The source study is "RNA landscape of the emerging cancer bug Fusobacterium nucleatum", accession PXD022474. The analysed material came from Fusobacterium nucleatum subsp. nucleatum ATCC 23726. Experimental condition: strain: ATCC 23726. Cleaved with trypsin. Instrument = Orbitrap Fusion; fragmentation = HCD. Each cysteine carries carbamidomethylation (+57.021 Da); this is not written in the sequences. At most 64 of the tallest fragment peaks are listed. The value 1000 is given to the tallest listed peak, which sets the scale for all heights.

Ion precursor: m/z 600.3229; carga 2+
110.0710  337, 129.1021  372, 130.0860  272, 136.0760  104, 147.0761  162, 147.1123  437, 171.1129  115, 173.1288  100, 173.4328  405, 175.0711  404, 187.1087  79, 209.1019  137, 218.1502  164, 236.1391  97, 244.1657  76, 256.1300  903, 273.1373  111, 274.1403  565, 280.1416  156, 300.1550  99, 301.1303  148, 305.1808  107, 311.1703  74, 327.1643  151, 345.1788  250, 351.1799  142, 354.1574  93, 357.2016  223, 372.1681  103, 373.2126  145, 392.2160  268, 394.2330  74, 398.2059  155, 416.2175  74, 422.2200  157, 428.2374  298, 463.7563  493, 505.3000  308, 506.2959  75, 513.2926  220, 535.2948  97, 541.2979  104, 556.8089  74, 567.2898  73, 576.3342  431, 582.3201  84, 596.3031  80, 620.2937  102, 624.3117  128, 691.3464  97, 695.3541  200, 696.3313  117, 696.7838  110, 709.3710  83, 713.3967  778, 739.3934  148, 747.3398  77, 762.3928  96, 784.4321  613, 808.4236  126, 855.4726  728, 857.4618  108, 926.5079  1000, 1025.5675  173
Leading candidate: SSVAAAHALSSAK
How sure: firm, 99%
Modified residues: none
Formula: C50H86N16O18
Monoisotopic mass: 1198.6306 Da
Mass error: +0.5 ppm
Intensity explained: 77%
Bonds covered: 12 of 12
Protein: arsenite-transporting ATPase (HMPREF0397_1651, D5REL6)
Observed mass: 1198.631 Da
Residues the ladder does not order: none
Ion assignments: H immonium at 110.0710 | y1-H2O at 129.1021 | y1-NH3 at 130.0860 | a2 at 147.0761 | y1 at 147.1123 | int. VA at 171.1129 | b2 at 175.0711 | int. SV at 187.1087 | int. AH at 209.1019 | y2 at 218.1502 | b3-H2O at 256.1300 | b3 at 274.1403 | int. AAH at 280.1416 | y3 at 305.1808 | b4-H2O at 327.1643 | b4 at 345.1788 | int. AAAH at 351.1799 | y7++ at 357.2016 | y4 at 392.2160 | b5-H2O at 398.2059 | b5 at 416.2175 | y9++ at 428.2374 | y10++ at 463.7563 | y5 at 505.3000 | y11++ at 513.2926 | y12++ at 556.8089 | y6 at 576.3342 | b7 at 624.3117 | b8 at 695.3541 | y7 at 713.3967 | y8 at 784.4321 | b9 at 808.4236 | y9 at 855.4726 | y10 at 926.5079 | y11 at 1025.5675